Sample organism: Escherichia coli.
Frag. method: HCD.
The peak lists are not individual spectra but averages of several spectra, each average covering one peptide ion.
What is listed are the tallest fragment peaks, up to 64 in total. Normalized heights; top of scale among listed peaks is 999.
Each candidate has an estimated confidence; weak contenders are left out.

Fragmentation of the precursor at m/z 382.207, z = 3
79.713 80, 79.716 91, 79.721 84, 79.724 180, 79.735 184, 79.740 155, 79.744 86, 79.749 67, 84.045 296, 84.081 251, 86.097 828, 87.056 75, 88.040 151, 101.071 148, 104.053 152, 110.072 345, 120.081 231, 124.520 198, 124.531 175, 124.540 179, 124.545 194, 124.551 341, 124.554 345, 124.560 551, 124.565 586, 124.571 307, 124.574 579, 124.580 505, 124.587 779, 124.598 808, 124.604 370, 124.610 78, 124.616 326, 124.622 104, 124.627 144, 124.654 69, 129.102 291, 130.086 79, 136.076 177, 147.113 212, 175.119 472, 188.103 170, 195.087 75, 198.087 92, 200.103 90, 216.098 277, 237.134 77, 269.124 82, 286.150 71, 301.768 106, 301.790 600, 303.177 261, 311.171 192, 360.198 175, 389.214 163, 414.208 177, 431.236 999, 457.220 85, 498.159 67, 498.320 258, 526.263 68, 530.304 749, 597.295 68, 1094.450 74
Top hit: NTINTAVQQR (prob. 99%)
Calculated monoisotopic mass: 1143.5996 Da; Matched intensity: 30%; Taxon: Escherichia coli; Stretches of unproven order: N1-T2, I3-A6
Assigned peaks: 431.236 [y3]; 86.097 [L/I immonium]; 530.304 [y4]; 175.119 [y1]; 84.045 [Q-NH3 immonium]; 216.098 [b2]; 303.177 [y2]; 311.171 [b3-H2O]; 414.208 [y3-NH3]; 188.103 [a2]; 101.071 [Q immonium]; 198.087 [b2-H2O]; 87.056 [a1]; 286.150 [y2-NH3]; 597.295 [b6-H2O]; 526.263 [b5-H2O]